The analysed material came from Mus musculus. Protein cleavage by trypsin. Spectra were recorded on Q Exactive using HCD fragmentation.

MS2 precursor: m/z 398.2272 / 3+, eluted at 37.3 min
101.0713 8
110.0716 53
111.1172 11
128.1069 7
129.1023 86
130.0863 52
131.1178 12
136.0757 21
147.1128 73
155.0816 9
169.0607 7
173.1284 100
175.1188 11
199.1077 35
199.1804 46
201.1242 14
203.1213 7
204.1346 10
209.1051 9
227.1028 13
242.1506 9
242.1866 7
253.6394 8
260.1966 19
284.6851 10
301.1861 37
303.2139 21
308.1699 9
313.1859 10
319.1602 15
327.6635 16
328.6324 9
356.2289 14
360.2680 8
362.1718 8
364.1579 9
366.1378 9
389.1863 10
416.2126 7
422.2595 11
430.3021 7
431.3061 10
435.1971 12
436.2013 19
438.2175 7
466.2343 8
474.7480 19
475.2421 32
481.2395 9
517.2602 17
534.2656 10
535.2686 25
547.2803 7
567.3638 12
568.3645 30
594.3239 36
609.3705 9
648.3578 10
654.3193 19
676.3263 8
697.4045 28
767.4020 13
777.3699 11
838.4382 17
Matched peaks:
- 147.1128: y(1)
- 301.1861: y(3)
- 416.2126: y(4)
- 517.2602: y(5)
- 654.3193: y(6)
- 327.6635: y(6)(2+)
- 767.4020: y(7)
- 838.4382: y(8)
- 129.1023: y(1)-18
- 130.0863: y(1)-17
- 474.7480: y(9)-18(2+)
- 475.2421: y(9)-17(2+)
- 199.1804: a(2)
- 313.1859: int(LQA)
- 101.0713: immonium Q
- 110.0716: immonium H
Best hit: LLQALHTDGPK, almost certain
Mods: none | Calculated monoisotopic mass: 1191.6612 Da | Precursor mass error: -1.2 ppm | Intensity explained: 42% | Residues whose order the peaks leave open: L1-Q3, G9-P10
Likely also present: KGVAINMVTEEDKR (4+, m/z 398.21): y(1) 175.1188, y(2) 303.2139, b(4) 356.2289, y(4) 547.2803, y(5) 676.3263, y(6) 777.3699